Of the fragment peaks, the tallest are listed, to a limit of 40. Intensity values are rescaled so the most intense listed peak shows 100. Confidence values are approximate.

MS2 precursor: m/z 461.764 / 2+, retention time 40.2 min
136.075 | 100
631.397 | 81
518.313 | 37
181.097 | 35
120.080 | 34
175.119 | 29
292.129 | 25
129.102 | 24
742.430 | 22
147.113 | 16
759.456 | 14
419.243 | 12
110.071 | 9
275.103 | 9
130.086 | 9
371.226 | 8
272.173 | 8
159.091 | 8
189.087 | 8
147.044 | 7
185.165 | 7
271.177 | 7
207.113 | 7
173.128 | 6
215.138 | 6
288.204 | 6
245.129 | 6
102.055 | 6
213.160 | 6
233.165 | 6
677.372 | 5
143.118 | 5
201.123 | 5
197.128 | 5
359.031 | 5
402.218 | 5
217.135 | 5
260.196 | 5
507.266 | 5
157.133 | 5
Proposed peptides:
1. YQIVMIR (prob. 0.99)
Mods: none | Molecular formula: C42H71N11O10S | Theoretical neutral mass: 921.5106 Da | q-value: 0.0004 | Neutral mass: 921.513 Da | Stretches of unproven order: none
Fragment annotation: 136.075 (imm. Y), 175.119 (y1+), 185.165 (int. IV-CO), 213.160 (int. IV), 271.177 (y2-NH3+), 275.103 (b2-NH3+), 288.204 (y2+), 292.129 (b2+), 402.218 (y3-NH3+), 419.243 (y3+), 518.313 (y4+), 631.397 (y5+), 742.430 (y6-NH3+), 759.456 (y6+)

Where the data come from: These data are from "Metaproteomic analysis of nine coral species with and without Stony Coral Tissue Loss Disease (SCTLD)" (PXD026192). Recorded for this sample: organism: Pseudodiploria strigosa; material: coral nubbin (tissue with skeleton). Digestion enzyme: trypsin. Instrument | Orbitrap Fusion Lumos.